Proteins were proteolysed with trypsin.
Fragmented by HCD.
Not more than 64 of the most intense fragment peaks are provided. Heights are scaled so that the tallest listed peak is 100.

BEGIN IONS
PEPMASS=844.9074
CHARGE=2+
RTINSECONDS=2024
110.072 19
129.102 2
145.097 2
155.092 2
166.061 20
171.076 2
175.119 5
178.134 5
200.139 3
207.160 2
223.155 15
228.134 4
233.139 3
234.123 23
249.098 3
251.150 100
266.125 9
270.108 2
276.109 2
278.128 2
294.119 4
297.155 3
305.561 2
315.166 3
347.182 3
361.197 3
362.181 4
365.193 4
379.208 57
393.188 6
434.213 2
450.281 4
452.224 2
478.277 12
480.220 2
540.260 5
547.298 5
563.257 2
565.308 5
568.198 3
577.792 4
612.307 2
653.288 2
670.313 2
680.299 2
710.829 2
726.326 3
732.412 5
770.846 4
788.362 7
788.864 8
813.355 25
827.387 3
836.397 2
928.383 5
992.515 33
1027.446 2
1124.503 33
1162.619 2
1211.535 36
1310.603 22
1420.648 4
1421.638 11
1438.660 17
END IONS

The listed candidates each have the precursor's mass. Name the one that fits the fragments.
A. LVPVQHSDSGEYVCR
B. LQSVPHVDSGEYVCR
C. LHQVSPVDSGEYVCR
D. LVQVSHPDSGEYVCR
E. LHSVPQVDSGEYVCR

C, i.e. LHQVSPVDSGEYVCR. The counts of b and y ions that match are 7 for A, 8 for B, 16 for C, 7 for D and 10 for E.

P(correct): 0.99
Peak assignments: 110.072 -> imm. H; 175.119 -> y1; 200.139 -> int. QV-CO; 223.155 -> a2; 228.134 -> int. QV; 233.139 -> b2-H2O; 251.150 -> b2; 266.125 -> int. HQ; 278.128 -> y2; 297.155 -> int. QVS-H2O; 315.166 -> int. QVS; 361.197 -> b3-H2O; 362.181 -> b3-NH3; 365.193 -> int. HQV; 379.208 -> b3; 450.281 -> a4; 452.224 -> int. HQVS; 478.277 -> b4; 540.260 -> y4; 547.298 -> b5-H2O; 565.308 -> b5; 710.829 -> y13-H2O^2; 726.326 -> y6; 788.362 -> y14^2; 788.864 -> y14^2 iso1; 813.355 -> y7; 836.397 -> precursor-NH3^2; 928.383 -> y8; 1027.446 -> y9; 1124.503 -> y10; 1211.535 -> y11; 1310.603 -> y12; 1420.648 -> y13-H2O; 1421.638 -> y13-NH3; 1438.660 -> y13